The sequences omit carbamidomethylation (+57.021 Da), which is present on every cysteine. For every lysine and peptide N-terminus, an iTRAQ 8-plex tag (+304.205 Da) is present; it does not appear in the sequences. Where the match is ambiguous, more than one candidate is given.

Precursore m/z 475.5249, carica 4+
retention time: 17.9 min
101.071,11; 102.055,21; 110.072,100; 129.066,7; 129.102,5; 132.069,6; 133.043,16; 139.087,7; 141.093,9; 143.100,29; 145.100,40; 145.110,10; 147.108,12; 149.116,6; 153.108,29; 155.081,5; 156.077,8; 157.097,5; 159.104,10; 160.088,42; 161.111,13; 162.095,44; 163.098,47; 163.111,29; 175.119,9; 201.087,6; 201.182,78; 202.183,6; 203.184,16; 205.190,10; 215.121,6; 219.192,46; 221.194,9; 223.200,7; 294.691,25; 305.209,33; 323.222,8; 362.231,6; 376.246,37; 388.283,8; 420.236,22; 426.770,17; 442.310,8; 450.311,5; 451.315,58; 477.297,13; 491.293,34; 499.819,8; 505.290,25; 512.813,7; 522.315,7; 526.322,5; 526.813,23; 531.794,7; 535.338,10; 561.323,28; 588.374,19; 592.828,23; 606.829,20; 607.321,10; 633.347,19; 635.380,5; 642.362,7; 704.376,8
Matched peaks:
451.32  y1 +K
588.37  y2 +H
294.69  y2++
420.24  b1 +D
426.77  b2++ +K
491.29  b3++ +E
526.81  b4++ +A
606.83  b5++ +C
102.06  immonium E
110.07  immonium H
133.04  immonium C(cam)
305.21  whole tag
Peptide call: DKEACVHK, probability 99%
Explained intensity: 32% | Protein: Serotransferrin (TF, P02787) | Position in protein: 611-618 | Protein's organism: Homo sapiens | Residues the ladder does not order: none

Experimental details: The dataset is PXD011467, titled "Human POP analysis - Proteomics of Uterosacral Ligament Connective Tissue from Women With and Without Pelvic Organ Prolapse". The sample derives from Homo sapiens. The proteins underwent trypsin digestion. Instrument = Q Exactive.